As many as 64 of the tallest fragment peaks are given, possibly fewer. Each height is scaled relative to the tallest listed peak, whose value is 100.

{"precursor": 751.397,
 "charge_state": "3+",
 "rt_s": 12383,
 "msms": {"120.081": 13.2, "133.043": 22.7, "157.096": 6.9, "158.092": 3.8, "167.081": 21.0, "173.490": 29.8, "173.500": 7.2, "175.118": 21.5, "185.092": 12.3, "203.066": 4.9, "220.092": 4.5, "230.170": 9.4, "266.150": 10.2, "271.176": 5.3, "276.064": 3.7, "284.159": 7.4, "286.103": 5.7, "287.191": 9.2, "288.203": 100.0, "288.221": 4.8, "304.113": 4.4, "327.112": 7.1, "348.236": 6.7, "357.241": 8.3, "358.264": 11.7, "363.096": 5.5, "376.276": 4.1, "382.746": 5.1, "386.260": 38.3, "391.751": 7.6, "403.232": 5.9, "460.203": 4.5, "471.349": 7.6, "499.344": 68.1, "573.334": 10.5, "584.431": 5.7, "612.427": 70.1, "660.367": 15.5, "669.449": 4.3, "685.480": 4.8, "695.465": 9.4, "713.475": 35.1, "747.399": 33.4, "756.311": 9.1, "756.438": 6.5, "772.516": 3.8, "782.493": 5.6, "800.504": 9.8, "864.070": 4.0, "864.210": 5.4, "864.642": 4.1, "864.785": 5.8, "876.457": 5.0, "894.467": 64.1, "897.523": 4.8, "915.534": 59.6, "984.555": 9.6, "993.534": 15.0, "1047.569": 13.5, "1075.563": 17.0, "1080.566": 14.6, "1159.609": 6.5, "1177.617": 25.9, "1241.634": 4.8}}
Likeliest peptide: (+229.16)-GVILTSDC(+57.02)PSVFSSGLDLR (99%)
Modified residues: a TMT 6/10/11-plex tag on the N-terminus and carbamidomethylation on C8
Formula: C95[13C]4H163N24[15N]O32S
Calculated monoisotopic mass: 2251.1721 Da
Explained intensity: 86%
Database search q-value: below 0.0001
Measured neutral mass: 2251.169 Da
Order not shown by the fragments: G15-L16
Peak identities: {"imm. F": 120.081, "imm. C(cam)": 133.043, "int PS-CO": 157.096, "y1-NH3": 158.092, "int PS-H2O": 167.081, "y1": 175.118, "int PS": 185.092, "int SD": 203.066, "cleaved tag": 230.170, "int PSV-H2O": 266.150, "y2-NH3": 271.176, "int DC(+57.02)": 276.064, "int PSV": 284.159, "int TSD-H2O": 286.103, "b1": 287.191, "y2": 288.203, "int TSD": 304.113, "a2": 358.264, "int SDC(+57.02)": 363.096, "b2": 386.260, "y3": 403.232, "a3": 471.349, "b3": 499.344, "y5": 573.334, "a4": 584.431, "b4": 612.427, "y6": 660.367, "a5": 685.480, "b5-H2O": 695.465, "b5": 713.475, "y7": 747.399, "a6": 772.516, "b6-H2O": 782.493, "b6": 800.504, "y8-H2O": 876.457, "y8": 894.467, "b7-H2O": 897.523, "b7": 915.534, "y9": 993.534, "a8": 1047.569, "b8": 1075.563, "y10": 1080.566, "y11-H2O": 1159.609, "y11": 1177.617, "b10-H2O": 1241.634}

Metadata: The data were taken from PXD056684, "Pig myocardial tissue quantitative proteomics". The sample was sourced from Sus scrofa domesticus. The study asks how low cumulative doses of doxorubicin affect the myocardium of pigs with pre-existing left ventricular pressure overload from aortic banding. Sixteen pigs were split into control, doxorubicin, banding and banding plus doxorubicin groups, and the heart tissue was analysed by TMT10plex quantitative proteomics, with groups mixed within each multiplex run. Conditions of this sample: strain: Large White; material: myocardial tissue. The digest was prepared with trypsin. Which instrument and fragmentation? Orbitrap Fusion and HCD.